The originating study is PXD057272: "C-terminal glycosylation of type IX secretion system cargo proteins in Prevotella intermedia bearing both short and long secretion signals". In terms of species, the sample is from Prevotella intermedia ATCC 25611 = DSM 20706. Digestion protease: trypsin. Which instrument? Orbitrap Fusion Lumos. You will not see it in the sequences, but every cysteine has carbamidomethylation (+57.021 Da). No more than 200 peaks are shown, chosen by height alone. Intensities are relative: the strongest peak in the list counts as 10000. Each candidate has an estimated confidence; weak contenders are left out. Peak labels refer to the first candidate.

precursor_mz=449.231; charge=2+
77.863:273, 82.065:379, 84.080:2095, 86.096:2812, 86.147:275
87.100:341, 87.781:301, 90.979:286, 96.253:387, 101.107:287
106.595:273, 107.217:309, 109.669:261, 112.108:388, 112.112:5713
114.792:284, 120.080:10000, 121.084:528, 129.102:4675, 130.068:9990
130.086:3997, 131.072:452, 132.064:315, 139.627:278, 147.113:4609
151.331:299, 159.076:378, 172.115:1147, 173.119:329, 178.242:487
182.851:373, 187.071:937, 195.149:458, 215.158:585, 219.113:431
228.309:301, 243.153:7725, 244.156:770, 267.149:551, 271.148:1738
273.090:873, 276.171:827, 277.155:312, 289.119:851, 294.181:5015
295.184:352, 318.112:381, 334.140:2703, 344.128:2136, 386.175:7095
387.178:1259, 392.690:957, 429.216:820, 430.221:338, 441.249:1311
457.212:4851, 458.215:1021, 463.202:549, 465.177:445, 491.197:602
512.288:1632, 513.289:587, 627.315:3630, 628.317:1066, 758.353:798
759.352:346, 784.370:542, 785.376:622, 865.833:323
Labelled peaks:
- 120.08: F immonium
- 243.15: a2
- 386.18: b3
- 112.11: a1
- 294.18: y2
- 457.21: b4
- 129.10: y1-H2O
- 147.11: y1
- 130.09: y1-NH3
- 627.32: y5
- 86.10: L/I immonium
- 334.14: DAF internal
- 84.08: K-NH3 immonium
- 271.15: b2
- 512.29: y4
- 441.25: y3
- 387.18: b3 iso1
- 628.32: y5 iso1
- 458.22: b4 iso1
- 187.07: DA internal
- 276.17: y2-H2O
- 429.22: a4
- 758.35: y6
- 244.16: a2 iso1
- 513.29: y4 iso1
- 121.08: F immonium iso1
- 465.18: MDAF internal
- 219.11: AF internal
- 318.11: MDA internal
- 159.08: DA-CO internal
- 295.18: y2 iso1
- 759.35: y6 iso1
- 87.10: L/I immonium iso1
- 430.22: a4 iso1
- 277.16: y2-NH3
- 101.11: K immonium
What it could be:
  (+26)-IMDAFFK (good)
PTMs: an acetaldehyde adduct on the N-terminus; Monoisotopic mass: 896.4466 Da; Intensity explained: 76%; Cleavages seen: 6 of 6; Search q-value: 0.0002; Residues whose order the peaks leave open: none